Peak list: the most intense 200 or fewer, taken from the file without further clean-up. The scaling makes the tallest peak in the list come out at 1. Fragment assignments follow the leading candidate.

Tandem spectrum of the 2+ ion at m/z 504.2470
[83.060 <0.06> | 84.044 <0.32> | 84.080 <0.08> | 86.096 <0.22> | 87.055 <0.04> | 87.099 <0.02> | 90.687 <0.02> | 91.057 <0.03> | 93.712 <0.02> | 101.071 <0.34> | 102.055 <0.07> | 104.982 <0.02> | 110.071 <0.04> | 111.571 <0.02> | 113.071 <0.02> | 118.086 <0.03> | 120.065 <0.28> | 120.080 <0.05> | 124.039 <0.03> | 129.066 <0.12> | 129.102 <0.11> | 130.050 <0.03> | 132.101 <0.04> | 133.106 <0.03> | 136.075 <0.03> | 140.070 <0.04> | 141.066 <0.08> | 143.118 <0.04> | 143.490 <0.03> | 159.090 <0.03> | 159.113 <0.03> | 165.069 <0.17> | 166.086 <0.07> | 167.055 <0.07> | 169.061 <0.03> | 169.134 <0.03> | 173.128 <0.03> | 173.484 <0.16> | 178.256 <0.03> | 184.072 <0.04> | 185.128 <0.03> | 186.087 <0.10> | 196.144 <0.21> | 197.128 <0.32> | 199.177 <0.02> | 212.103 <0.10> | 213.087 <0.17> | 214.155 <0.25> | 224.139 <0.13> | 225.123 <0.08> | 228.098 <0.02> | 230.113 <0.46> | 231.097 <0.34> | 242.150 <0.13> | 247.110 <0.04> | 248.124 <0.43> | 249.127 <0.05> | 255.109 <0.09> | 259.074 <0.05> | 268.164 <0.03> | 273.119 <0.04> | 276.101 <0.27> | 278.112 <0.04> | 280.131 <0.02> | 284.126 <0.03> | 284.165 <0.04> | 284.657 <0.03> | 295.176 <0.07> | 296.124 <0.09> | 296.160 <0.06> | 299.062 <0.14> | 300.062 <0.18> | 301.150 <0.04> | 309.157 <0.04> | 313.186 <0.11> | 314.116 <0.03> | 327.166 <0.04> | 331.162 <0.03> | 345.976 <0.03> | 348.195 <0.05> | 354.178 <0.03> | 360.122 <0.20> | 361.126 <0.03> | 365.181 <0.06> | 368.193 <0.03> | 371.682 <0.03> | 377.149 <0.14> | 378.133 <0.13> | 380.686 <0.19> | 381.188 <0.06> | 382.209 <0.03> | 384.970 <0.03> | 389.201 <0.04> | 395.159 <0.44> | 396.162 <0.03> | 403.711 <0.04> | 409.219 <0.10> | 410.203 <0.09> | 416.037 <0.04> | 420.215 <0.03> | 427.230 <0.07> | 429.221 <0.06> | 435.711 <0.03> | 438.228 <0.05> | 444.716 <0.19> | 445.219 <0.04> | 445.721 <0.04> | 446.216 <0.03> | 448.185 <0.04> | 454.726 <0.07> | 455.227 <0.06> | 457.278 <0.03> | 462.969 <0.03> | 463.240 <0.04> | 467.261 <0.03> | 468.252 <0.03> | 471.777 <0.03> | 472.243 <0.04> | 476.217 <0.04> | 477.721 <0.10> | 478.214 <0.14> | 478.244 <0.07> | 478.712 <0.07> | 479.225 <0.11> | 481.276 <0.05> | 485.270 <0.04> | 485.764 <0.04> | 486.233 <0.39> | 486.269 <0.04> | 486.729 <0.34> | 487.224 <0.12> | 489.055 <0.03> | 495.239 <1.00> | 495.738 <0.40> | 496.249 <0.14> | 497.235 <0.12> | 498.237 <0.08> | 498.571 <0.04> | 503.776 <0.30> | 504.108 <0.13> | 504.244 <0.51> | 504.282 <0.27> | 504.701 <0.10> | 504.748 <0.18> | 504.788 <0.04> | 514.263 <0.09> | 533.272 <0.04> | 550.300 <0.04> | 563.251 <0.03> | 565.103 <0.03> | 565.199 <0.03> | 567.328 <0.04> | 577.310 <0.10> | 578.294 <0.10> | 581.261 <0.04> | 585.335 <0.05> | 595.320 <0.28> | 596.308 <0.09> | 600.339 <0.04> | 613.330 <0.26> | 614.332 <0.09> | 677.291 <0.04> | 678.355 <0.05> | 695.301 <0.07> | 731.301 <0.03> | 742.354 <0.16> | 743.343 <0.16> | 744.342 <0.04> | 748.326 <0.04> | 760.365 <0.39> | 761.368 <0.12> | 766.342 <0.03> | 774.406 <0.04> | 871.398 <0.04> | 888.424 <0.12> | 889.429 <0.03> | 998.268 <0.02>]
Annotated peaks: {"84.044": "imm Q-NH3", "86.096": "imm L/I", "87.055": "imm N", "87.099": "imm L/I 13C", "101.071": "a1", "102.055": "y1-H2O", "120.065": "y1", "185.128": "int(LA)", "186.087": "int(AN)", "214.155": "a2", "224.139": "b2-H2O", "225.123": "b2-NH3", "230.113": "y2-H2O", "231.097": "y2-NH3", "242.150": "b2", "247.110": "int(VM(ox))", "248.124": "y2", "249.127": "y2 13C", "255.109": "int(ANS-H2O)", "273.119": "int(ANS)", "276.101": "int(M(ox)Q)", "295.176": "b3-H2O", "296.160": "b3-NH3", "301.150": "int(NSV)", "313.186": "b3", "331.162": "y3-CH4SO", "377.149": "y3-H2O", "378.133": "y3-NH3", "395.159": "y3", "396.162": "y3 13C", "409.219": "b4-H2O", "410.203": "b4-NH3", "427.230": "b4", "448.185": "int(NSVM(ox))", "472.243": "precursor-CH4SO++", "476.217": "y4-H2O", "486.269": "a5", "495.239": "precursor-H2O++", "495.738": "precursor-H2O++ 13C", "496.249": "b5-H2O", "497.235": "b5-NH3", "498.237": "b5-NH3 13C", "504.244": "precursor++", "504.748": "precursor++ 13C", "514.263": "b5", "563.251": "y5-H2O", "581.261": "y5", "585.335": "a6", "595.320": "b6-H2O", "596.308": "b6-NH3", "613.330": "b6", "614.332": "b6 13C", "677.291": "y6-H2O", "695.301": "y6", "742.354": "b7-H2O", "743.343": "b7-NH3", "744.342": "b7-NH3 13C", "748.326": "y7-H2O", "760.365": "b7", "761.368": "b7 13C", "766.342": "y7", "871.398": "b8-NH3", "888.424": "b8", "889.429": "b8 13C"}
Putative peptide: QLANSVM(ox)QT
Confidence: very strong, 99%
Chemical formula: C40H70N12O16S
Calculated monoisotopic mass: 1006.4753 Da
Error: +4.1 ppm
Matched intensity: 55%
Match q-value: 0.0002
Organism: Homo sapiens
Measured neutral mass: 1006.479 Da
Residues whose order the peaks leave open: Q1-L2

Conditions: Sample origin: Homo sapiens. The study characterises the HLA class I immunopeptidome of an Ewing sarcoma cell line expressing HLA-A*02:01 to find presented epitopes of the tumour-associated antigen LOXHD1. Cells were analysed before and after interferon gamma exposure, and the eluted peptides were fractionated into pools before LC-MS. Recorded for this sample: run type: fraction series; strain: SK-N-MC expressing HLA-A*02:01; material: cells; health: Ewing sarcoma; treatment: interferon gamma; dose: 100 IU/mL; time: 24 h; extract: HLA class I peptides (bb7.2 immunoprecipitation); fraction: 2. The analysis was done without digesting the sample with a protease. Spectra from Orbitrap Fusion, fragmentation method HCD.